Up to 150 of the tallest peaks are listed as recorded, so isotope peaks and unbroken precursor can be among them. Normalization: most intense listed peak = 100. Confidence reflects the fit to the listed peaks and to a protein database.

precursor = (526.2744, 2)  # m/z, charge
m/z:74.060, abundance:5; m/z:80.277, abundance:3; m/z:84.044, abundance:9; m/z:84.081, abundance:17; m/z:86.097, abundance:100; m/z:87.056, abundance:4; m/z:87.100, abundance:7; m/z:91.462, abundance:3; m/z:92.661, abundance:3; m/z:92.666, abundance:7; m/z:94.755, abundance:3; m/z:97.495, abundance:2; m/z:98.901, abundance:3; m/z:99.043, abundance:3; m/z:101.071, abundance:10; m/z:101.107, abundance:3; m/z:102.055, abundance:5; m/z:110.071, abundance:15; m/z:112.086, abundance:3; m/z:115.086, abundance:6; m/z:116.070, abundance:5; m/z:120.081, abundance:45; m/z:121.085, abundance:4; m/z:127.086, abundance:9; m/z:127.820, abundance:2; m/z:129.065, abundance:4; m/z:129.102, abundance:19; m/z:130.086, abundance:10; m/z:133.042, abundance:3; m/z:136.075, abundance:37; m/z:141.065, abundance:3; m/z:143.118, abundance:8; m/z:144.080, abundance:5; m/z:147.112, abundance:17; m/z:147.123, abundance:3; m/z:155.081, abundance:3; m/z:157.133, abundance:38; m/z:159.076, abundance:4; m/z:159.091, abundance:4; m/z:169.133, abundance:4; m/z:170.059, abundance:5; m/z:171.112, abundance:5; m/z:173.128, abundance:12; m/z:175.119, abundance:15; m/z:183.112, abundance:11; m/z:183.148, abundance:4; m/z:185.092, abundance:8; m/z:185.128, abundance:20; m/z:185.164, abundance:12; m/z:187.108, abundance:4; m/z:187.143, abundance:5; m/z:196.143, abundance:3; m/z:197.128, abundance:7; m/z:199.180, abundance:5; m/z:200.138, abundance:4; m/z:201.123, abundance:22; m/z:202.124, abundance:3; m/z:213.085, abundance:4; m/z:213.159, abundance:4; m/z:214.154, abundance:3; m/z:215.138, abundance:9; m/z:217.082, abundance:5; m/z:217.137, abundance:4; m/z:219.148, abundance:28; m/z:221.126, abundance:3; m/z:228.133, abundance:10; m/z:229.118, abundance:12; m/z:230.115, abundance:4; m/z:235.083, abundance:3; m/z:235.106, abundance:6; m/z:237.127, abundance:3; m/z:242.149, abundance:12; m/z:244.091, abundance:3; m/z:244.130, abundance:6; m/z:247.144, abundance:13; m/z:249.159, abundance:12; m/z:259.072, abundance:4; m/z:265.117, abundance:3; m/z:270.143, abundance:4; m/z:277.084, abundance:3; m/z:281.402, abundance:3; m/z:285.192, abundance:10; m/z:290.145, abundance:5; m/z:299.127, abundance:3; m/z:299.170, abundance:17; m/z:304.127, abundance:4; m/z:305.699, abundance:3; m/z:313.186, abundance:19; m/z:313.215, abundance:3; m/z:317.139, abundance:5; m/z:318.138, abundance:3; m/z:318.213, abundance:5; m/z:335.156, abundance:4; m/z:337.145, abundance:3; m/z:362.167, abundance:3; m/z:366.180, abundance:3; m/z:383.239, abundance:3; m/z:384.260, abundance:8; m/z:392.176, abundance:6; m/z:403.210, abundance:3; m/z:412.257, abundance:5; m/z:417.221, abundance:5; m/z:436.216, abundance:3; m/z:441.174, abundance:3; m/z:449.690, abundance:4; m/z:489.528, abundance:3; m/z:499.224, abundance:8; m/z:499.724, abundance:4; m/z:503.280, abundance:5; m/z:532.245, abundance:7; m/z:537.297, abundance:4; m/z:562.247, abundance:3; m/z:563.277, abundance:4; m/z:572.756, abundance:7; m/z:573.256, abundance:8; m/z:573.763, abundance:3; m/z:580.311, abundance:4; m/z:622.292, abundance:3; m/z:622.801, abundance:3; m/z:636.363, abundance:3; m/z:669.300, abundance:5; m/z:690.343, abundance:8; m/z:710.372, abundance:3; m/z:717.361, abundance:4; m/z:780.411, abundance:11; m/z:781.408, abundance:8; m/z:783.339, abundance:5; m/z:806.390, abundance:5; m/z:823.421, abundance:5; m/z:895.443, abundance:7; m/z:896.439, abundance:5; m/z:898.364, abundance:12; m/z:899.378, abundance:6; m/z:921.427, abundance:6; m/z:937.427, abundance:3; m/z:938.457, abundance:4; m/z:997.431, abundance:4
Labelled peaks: 147.112 = y1 +K, 318.213 = y2 +K(+43.01), 580.311 = y4 +DF, 823.421 = y7 +GSV, 938.457 = y8 +D, 229.118 = b2 +LD, 129.102 = y1-H2O, 130.086 = y1-NH3, 563.277 = y4-NH3, 403.210 = y7-H2O++, 921.427 = y8-NH3, 201.123 = a2, 244.130 = internal-GSV, 84.081 = Imm-K-NH3, 86.097 = Imm-L/I, 101.107 = Imm-K, 120.081 = Imm-F, 87.100 = Imm-L/I 13C, 121.085 = Imm-F 13C, 202.124 = a2 13C
Candidate peptides:
1) LDGSVDFK(+43.01)K - more likely than not

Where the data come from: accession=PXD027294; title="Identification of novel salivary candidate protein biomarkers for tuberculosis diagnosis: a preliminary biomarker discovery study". The sample originates from Homo sapiens. Recorded for this sample: material: saliva. The digest was prepared with trypsin. Instrument = Q Exactive; fragmentation = HCD.